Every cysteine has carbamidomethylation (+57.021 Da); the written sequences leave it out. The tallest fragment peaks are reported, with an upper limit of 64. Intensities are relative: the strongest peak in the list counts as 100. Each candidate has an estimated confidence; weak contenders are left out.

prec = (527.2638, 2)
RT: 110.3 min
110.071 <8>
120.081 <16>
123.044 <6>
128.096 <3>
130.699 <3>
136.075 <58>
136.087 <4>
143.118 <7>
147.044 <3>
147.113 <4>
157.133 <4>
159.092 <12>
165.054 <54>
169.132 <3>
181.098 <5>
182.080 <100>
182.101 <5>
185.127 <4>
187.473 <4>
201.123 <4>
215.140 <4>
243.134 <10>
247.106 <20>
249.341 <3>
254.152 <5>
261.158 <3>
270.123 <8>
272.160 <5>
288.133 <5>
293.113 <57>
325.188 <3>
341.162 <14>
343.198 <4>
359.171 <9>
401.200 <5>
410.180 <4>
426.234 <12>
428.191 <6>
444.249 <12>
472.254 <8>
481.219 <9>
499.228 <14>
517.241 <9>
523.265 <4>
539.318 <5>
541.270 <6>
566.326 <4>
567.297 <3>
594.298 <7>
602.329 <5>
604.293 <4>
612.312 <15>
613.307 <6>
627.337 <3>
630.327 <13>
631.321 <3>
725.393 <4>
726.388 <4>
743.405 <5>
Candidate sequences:
1) WTAISALEY	99%
Modifications: none
Formula: C50H72N10O15
Monoisotopic mass: 1052.5179 Da
Explained intensity: 57%
Backbone bonds with an ion: 6 of 8
Marked peaks:
182.080	y1
136.075	imm Y
293.113	y2-H2O
612.312	b6-H2O
341.162	b3-H2O
630.327	b6
159.092	imm W
243.134	LE internal
359.171	b3
270.123	b2-H2O
472.254	b4
541.270	b5-H2O
401.200	SALE internal
272.160	AIS internal
743.405	b7
602.329	a6
288.133	b2
725.393	b7-H2O
215.140	LE-CO internal
157.133	AI-CO internal
185.127	AI internal
201.123	IS internal
343.198	AISA internal

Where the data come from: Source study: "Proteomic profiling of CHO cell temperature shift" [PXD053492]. Material from Cricetulus griseus was analysed. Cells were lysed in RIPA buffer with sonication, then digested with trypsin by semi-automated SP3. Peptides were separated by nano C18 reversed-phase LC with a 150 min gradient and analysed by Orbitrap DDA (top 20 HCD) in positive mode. The sample: strain: CHO-K1 (monoclonal antibody producing); material: cells; medium: SFM-II; treatment: temperature shift to 31 °C. Cleaved with trypsin. The mass spectrometer used was Orbitrap Eclipse, with HCD as the fragmentation method.